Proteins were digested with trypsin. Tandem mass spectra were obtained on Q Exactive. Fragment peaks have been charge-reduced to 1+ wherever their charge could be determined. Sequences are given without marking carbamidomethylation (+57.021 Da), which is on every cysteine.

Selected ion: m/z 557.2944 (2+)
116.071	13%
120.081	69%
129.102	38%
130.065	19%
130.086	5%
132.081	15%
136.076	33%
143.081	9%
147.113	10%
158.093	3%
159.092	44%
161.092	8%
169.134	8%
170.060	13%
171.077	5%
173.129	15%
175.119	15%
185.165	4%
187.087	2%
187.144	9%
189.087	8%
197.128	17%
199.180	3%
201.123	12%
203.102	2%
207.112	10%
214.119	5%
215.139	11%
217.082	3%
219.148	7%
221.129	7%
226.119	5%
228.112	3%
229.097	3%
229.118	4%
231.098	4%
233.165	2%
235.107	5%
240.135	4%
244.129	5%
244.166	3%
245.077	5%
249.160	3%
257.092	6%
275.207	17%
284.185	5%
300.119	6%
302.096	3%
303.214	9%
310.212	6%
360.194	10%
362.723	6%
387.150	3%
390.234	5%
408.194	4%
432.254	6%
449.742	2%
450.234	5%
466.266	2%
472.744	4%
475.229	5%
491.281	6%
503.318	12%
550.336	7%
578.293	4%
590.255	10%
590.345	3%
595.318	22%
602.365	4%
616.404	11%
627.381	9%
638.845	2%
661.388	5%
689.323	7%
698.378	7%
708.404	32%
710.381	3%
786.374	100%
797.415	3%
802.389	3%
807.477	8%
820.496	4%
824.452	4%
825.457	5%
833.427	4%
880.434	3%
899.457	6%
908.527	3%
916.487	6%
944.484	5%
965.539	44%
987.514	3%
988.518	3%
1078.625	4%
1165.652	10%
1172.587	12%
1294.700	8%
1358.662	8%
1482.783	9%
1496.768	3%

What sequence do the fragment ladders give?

The neutral mass is 1112.574 Da for the 2+ precursor at m/z 557.2944.

y series, read from the C-terminus, starting from water plus a proton (19.018):
y1 175.119: +156.101 = R
y3 360.194: +185.075 = a mass that would fit A + N, or G + Q
y4 475.229: +115.035 = D
y5 590.255: +115.026 = D
y6 689.323: +99.068 = V
y7 786.374: +97.051 = P
y8 899.457: +113.083 = L/I
Gap from the last y ion to MH+: 214.12 = a mass that would fit L/I + T

Together the steps give [214.12]LPVDD[185.075]R, with each open stretch written as its mass. I and L are not distinguished.

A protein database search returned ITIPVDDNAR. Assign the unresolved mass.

The gap of 214.12 is IT, calculated 214.132.
The gap of 185.075 is NA, calculated 185.080.
The peptide's calculated mass is 1112.583 Da.

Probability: 90%
Peak labels: 175.119 y1, 360.194 y3, 475.229 y4, 590.255 y5, 689.323 y6, 786.374 y7, 899.457 y8, 450.234 y8 2+, 215.139 b2, 158.093 y1-NH3, 197.128 b2-H2O, 310.212 b3-H2O, 187.144 a2